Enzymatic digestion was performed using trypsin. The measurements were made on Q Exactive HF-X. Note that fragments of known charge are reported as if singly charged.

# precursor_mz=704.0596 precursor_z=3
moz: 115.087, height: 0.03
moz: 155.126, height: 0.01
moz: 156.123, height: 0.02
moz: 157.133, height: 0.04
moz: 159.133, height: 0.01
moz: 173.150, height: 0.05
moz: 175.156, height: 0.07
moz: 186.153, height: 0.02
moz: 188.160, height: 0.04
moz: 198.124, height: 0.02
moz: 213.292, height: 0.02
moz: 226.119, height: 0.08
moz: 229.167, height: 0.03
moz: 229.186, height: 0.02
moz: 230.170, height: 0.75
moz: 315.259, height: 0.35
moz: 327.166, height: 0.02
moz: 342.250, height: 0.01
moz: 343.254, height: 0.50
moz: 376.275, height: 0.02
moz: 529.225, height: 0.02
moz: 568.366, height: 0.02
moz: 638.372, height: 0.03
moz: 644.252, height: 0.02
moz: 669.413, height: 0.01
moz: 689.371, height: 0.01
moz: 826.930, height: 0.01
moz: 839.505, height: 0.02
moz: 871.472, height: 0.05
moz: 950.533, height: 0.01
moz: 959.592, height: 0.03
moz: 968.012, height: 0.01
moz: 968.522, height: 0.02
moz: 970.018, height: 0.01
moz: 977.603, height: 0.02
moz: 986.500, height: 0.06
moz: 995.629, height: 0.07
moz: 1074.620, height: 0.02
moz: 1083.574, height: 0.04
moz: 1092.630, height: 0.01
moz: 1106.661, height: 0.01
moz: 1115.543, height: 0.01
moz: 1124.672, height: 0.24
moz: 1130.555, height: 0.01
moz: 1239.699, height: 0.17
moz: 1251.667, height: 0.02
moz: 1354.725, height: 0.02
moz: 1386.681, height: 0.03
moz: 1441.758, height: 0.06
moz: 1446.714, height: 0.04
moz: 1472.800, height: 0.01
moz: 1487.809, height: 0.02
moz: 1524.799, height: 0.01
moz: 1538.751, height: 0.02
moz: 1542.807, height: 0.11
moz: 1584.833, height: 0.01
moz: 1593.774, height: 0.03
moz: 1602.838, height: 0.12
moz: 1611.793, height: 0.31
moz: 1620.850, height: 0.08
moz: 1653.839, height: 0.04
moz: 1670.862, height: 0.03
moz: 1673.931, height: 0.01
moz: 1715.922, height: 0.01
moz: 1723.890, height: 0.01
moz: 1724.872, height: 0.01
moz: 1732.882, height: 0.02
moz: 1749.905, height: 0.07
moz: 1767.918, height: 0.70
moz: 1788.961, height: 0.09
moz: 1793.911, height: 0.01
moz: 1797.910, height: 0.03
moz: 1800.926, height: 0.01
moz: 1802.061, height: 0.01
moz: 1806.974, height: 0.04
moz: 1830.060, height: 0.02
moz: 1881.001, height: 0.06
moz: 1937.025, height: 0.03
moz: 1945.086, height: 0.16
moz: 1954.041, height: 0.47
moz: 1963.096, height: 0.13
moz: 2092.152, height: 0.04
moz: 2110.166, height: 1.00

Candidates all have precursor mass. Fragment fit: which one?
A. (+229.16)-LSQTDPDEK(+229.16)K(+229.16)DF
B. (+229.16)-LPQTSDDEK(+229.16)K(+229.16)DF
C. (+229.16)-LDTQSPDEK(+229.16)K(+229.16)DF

B; (+229.16)-LPQTSDDEK(+229.16)K(+229.16)DF. Series b and y, matched ions: 12 for A, 18 for B and 12 for C.

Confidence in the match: very high
Explained peaks: 198.124 = PQ-CO internal; 226.119 = PQ internal; 230.170 = cleaved tag; 315.259 = a1; 327.166 = PQT internal; 343.254 = b1; 529.225 = PQTSD internal; 568.366 = b3; 638.372 = y3; 644.252 = PQTSDD internal; 669.413 = b4; 826.930 = y10-H2O++; 871.472 = b6; 959.592 = DEK(+229.16)K(+229.16) internal; 986.500 = b7; 995.629 = y4; 1106.661 = y5-H2O; 1115.543 = b8; 1124.672 = y5; 1239.699 = y6; 1354.725 = y7; 1441.758 = y8; 1472.800 = b9; 1524.799 = y9-H2O; 1542.807 = y9; 1653.839 = y10-NH3; 1670.862 = y10; 1749.905 = y11-H2O; 1767.918 = y11; 1802.061 = a10; 1830.060 = b10; 1945.086 = b11; 2110.166 = precursor